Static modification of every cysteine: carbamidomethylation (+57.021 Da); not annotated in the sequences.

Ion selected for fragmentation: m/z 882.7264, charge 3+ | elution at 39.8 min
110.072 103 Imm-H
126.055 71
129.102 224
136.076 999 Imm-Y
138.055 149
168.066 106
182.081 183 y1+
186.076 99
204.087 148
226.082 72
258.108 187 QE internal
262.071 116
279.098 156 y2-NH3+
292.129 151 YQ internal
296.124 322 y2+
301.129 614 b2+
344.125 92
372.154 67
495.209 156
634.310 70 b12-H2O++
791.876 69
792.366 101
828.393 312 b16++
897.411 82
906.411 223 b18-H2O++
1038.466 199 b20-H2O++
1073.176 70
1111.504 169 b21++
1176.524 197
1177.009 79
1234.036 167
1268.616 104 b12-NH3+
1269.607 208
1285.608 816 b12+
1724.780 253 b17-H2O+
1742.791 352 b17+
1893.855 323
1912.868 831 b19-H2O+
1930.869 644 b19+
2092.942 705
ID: YHGDSVARLGTQPDSASSTYQENY
ID confidence: probable
Theoretical neutral mass: 2645.1630 Da
Precursor error: -2.1 ppm
Explained intensity: 67%
Bonds covered: 8 of 23
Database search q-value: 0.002
Protein: Methylcrotonoyl-CoA carboxylase beta chain, mitochondrial (Mccc2, Q3ULD5)
Measured neutral mass: 2645.157 Da
Order not fixed by the main ion series: Y1-H2, G3-Q12, P13-A16, S18-T19, Y20-Q21

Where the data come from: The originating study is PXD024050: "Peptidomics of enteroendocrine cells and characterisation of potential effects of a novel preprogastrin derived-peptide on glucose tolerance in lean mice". The sample was prepared from Mus musculus. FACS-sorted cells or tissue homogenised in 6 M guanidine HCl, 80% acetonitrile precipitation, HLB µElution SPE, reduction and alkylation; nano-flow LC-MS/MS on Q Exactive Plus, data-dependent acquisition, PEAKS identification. Protease: none.